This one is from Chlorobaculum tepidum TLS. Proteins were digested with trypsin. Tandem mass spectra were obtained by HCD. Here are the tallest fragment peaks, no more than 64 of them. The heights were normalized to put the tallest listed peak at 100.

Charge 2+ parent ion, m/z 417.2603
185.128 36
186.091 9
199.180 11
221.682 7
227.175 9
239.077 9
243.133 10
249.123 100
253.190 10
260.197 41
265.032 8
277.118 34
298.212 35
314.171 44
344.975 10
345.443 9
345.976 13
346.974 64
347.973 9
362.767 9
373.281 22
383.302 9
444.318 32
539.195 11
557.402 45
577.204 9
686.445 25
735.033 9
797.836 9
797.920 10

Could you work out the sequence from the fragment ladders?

The precursor is at m/z 417.2603, its charge is 2+, and its neutral mass is 832.506 Da.

y series | from C-terminus | start H2O + H+ (19.018):
y2 260.197: +241.179 = a gap, perhaps K + L/I
y3 373.281: +113.084 = L/I
y4 444.318: +71.037 = A
y5 557.402: +113.084 = L/I
y6 686.445: +129.043 = E
Subtract the last y ion from the whole peptide (MH+): 147.07 = F

Together the steps give FELAL<241.179>, with each open stretch written as its mass. L is written for L/I.

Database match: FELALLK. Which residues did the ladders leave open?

241.179: LK, 241.179 by calculation
Whole peptide: calculated 832.506 Da, measured 832.506.

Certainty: very strong
Assignments: 185.128 -> internal LA, 199.180 -> internal LL-28, 227.175 -> internal LL, 243.133 -> internal EL, 249.123 -> a2, 260.197 -> y2, 277.118 -> b2, 298.212 -> internal LAL, 314.171 -> internal ELA, 373.281 -> y3, 444.318 -> y4, 557.402 -> y5, 686.445 -> y6